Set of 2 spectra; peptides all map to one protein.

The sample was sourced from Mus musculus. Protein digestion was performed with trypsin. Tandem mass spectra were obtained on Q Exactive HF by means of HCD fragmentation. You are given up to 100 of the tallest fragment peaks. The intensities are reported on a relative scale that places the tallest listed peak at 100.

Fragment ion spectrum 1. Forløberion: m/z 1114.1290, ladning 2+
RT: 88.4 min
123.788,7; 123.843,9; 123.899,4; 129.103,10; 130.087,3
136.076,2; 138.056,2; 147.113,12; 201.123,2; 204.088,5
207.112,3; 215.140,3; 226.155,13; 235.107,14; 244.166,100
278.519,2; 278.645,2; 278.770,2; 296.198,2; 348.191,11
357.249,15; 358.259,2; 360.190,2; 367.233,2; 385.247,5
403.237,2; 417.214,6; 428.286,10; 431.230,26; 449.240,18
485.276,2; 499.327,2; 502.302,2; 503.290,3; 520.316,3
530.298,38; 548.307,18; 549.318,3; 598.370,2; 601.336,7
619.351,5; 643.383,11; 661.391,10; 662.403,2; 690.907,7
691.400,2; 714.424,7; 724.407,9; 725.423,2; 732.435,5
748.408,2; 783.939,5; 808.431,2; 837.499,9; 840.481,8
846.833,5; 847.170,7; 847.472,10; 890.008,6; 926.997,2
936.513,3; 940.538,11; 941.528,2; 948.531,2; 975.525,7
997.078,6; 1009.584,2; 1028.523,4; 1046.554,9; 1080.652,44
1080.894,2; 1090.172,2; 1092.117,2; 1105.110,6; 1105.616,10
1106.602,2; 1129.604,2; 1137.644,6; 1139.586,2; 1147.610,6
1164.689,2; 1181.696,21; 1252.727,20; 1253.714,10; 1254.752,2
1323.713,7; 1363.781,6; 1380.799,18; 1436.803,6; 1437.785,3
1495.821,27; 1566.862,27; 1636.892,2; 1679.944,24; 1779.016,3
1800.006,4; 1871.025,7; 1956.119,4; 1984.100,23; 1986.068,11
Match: AYLTVLADQATPTNRLAALPK (prob. 0.99)
Peak identities:
244.166 → y_2
1080.652 → y_10
530.298 → b_5-18
1566.862 → y_15
1495.821 → y_14
431.230 → b_4-18
1679.944 → y_16
1984.100 → b_19
1181.696 → y_11
1252.727 → y_12
1380.799 → y_13
548.307 → b_5
449.240 → b_4
357.249 → y_3
235.107 → b_2
226.155 → y_2-18
147.113 → y_1
348.191 → b_3
643.383 → b_6-18
940.538 → y_18(2+)
129.103 → y_1-18
661.391 → b_6
428.286 → y_4
1105.616 → precursor-17(2+)
847.472 → b_8
1046.554 → b_10
840.481 → y_16(2+)
1871.025 → b_18
975.525 → b_9
714.424 → b_7-18
690.907 → y_13(2+)
997.078 → y_19(2+)
1105.110 → precursor-18(2+)
1363.781 → y_13-17
1147.610 → b_11
890.008 → y_17(2+)
385.247 → int. TVLA
783.939 → y_15(2+)
732.435 → b_7
1028.523 → b_10-18
520.316 → a_5
207.112 → a_2
215.140 → int. LT
130.087 → y_1-17
1779.016 → y_17
499.327 → y_5
1129.604 → b_11-18
926.997 → b_18-18(2+)
136.076 → immonium Y
748.408 → y_14(2+)
201.123 → int. TV
808.431 → b_15(2+)
1164.689 → y_11-17

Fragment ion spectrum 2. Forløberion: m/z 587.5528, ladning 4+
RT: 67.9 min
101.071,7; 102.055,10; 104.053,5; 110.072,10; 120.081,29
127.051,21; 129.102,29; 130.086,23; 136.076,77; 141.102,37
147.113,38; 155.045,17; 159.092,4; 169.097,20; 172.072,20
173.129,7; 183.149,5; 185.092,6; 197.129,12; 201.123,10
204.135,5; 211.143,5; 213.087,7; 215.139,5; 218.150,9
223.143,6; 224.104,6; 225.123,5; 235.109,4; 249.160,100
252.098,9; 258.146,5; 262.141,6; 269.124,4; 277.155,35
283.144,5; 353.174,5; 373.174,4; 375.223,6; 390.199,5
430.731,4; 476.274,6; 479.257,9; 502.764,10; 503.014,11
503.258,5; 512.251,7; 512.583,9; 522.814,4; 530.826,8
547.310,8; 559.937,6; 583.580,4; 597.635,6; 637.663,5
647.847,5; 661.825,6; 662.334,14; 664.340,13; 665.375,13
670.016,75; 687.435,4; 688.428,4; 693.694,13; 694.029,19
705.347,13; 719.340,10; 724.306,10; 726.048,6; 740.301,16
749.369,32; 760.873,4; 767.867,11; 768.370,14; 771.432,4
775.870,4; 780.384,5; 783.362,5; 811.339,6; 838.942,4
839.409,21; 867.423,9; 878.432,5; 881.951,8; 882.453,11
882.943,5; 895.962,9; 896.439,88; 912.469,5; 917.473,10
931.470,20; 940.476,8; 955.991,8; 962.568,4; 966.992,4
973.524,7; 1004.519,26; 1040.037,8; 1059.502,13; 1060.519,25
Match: GNPAPSFHWTRNSRFFNIAK (prob. 0.99)
Peak identities:
670.016 → y_16(3+)
147.113 → y_1
120.081 → immonium F
129.102 → y_1-18
1004.519 → y_16(2+)
130.086 → y_1-17
172.072 → b_2
694.029 → y_17(3+) M+1
155.045 → b_2-17
693.694 → y_17(3+)
201.123 → y_2-17
110.072 → immonium H
252.098 → b_3-17
218.150 → y_2
955.991 → y_15(2+)
1040.037 → y_17(2+)
223.143 → y_4(2+)
726.048 → y_18(3+)
878.432 → b_15(2+)
637.663 → y_15(3+)
912.469 → y_14(2+)
159.092 → immonium W
269.124 → b_3
838.942 → y_13(2+)
Looks chimeric with: LYFSDATLDK (2+, m/z 586.80): y_2 262.141, b_2 277.155, y_3 375.223, y_4 476.274, y_5 547.310, y_6 662.334, y_7 749.369, y_8 896.439, y_9 1059.502

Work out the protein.
Neurofascin (Nfasc, Q810U3).

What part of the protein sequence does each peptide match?
GNPAPSFHWTRNSRFFNIAK (67-86), AYLTVLADQATPTNRLAALPK (605-625).

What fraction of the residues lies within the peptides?
41 out of 1240 residues (3%).